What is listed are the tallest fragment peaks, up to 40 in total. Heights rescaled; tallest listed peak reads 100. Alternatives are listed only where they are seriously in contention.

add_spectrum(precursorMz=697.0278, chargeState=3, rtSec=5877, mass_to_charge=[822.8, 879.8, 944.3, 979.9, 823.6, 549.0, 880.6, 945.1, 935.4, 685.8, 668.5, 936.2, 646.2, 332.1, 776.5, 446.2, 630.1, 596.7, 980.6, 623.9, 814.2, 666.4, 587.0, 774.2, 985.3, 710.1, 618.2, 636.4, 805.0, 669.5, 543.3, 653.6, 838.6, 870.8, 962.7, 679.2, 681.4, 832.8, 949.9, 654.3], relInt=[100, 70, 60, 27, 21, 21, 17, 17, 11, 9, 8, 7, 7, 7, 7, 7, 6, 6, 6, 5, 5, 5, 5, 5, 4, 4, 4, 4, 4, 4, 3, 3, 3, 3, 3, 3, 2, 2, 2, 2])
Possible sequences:
  MAENPQQVLDFLTDLAKR - 90%
Bonds covered: 7 of 17 | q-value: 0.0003 | Order not shown by the fragments: V8-R18
Annotation: b3 at 332.1 | b4 at 446.2 | b5 at 543.3 | y14+++ at 549.0 | y11++ at 646.2 | b6-NH3 at 654.3 | y12++ at 710.1 | y14++ at 822.8 | y15++ at 879.8 | y16-H2O++ or y16-NH3++ at 935.4 | y16++ at 944.3 | y17++ at 979.9

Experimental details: Proteolysis: trypsin. Data were collected with CID fragmentation on LTQ Orbitrap Elite. Fragment tolerance: 0.5 m/z.